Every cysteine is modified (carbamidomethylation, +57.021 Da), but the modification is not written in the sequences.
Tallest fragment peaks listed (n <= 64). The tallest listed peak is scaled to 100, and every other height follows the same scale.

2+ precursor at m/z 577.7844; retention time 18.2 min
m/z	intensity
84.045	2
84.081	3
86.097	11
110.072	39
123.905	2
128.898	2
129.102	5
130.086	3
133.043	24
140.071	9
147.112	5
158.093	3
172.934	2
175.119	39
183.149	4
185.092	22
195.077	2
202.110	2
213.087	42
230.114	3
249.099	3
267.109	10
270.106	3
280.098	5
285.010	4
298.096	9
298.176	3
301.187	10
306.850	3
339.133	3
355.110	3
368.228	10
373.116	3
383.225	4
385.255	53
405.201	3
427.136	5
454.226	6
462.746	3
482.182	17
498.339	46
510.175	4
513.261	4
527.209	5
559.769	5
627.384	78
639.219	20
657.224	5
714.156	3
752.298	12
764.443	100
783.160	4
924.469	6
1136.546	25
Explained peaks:
y1 +R	175.119
y3 +PI	385.255
y4 +L	498.339
y5 +E	627.384
y6 +H	764.443
y7 +C	924.469
y7²⁺	462.746
y8²⁺ +T	513.261
b5	657.224
y1-NH3	158.093
y3-NH3	368.228
y7-NH3²⁺	454.226
b2-H2O	213.087
b3-H2O	373.116
b4-H2O	510.175
b5-H2O	639.219
b6-H2O	752.298
internal HE-H2O	249.099
internal HE	267.109
internal CH	298.096
internal CHE	427.136
immonium E-H2O	84.045
immonium L/I	86.097
immonium H	110.072
immonium C(cam)	133.043
Best candidate: ETCHELPIR (99%)
Calculated mass: 1153.5550 Da | Error: -0.6 ppm | Intensity explained: 77% | Bond coverage: 7 of 8 | From protein: Collagen alpha-1(IX) chain (Col9a1, Q05722) | Position in protein: 250-258 | Taxon: Mus musculus

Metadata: The sample derives from Mus musculus. Cartilage digested with hyaluronidase and collagenase, sequential 1 M NaCl then guanidine HCl extraction, SDS-PAGE and trypsin digestion; label-free LC-MS/MS on Q Exactive HF with open search for oxidative PTMs. Conditions of this sample: strain: C57BL/6; material: knee joint cartilage; health: osteoarthritis (anterior cruciate ligament transection). The protein sample was treated with trypsin for digestion. Recorded on Q Exactive HF.